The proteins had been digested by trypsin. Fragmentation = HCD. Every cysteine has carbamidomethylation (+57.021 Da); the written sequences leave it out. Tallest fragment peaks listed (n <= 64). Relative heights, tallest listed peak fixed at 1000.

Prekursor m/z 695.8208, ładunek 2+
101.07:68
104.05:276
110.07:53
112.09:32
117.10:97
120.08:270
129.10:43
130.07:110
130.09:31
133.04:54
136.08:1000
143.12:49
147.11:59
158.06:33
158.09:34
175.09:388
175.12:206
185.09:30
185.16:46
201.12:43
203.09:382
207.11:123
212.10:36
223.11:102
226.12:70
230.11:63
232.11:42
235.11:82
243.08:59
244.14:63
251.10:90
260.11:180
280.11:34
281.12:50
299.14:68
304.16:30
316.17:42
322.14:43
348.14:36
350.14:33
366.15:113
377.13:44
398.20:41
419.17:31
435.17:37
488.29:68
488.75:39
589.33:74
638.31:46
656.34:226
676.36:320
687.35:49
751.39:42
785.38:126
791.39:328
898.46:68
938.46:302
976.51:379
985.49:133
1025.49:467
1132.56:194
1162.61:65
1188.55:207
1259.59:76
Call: MAYSFDSTALER (confidence 0.99)
PTMs: none
Molecular formula: C60H91N15O21S
Bonds covered: 10 of 11
Precursor neutral mass: 1389.627 Da
Annotated peaks: y1 (175.12), y2 (304.16), y4 (488.29), y5 (589.33), y6 (676.36), y7 (791.39), y8 (938.46), y9 (1025.49), y10 (1188.55), y11 (1259.59), b2 (203.09), b3 (366.15), y1-NH3 (158.09), b3-H2O (348.14), b4-H2O (435.17), a2 (175.09), int. AY-CO (207.11), int. YS-CO (223.11), int. AY (235.11), int. YS (251.10), int. AYS (322.14), int. SFD (350.14), immonium M (104.05), immonium R-NH3 (112.09), immonium F (120.08), immonium Y (136.08)